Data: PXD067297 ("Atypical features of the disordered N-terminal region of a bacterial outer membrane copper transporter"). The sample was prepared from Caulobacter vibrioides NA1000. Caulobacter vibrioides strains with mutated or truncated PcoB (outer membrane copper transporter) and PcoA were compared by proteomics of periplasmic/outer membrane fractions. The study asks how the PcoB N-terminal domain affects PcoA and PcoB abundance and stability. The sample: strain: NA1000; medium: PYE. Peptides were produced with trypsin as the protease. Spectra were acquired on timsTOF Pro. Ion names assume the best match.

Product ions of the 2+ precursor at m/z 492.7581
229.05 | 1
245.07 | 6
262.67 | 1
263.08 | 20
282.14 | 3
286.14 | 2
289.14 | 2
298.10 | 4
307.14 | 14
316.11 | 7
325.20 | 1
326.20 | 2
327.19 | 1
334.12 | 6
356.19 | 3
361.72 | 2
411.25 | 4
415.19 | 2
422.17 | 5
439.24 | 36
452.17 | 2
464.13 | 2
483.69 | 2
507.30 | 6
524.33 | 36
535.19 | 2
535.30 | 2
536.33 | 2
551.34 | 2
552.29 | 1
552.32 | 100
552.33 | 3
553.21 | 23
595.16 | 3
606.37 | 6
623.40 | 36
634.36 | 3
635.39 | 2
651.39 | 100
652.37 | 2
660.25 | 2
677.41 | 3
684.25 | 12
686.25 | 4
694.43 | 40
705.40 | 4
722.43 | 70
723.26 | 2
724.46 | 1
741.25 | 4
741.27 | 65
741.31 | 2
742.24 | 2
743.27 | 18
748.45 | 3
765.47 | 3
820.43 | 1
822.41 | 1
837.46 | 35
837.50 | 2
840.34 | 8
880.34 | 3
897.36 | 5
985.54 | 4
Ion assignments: y2-H2O (245.07), y2 (263.08), internal-VAD (286.14), y3-H2O (316.11), b3 (325.20), b6(2+) (326.20), y3 (334.12), b7(2+) (361.72), a4 (411.25), b4 (439.24), a5 (524.33), b5-NH3 (535.30), b5 (552.32), a6 (623.40), b6-NH3 (634.36), b6 (651.39), a7 (694.43), b7-NH3 (705.40), b7 (722.43), b8-NH3 (820.43), b8 (837.46)
Ranking:
- RPANLVADE (99%)
Modifications: none
Intensity explained: 68%
Backbone bonds with an ion: 6 of 8
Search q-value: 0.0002
Protein: Glutamate dehydrogenase/leucine dehydrogenase (CCNA_02164, A0A0H3CBC2)
Observed mass: 983.502 Da
Termini: one end was not made by the enzyme
Order not fixed by the main ion series: R1-A3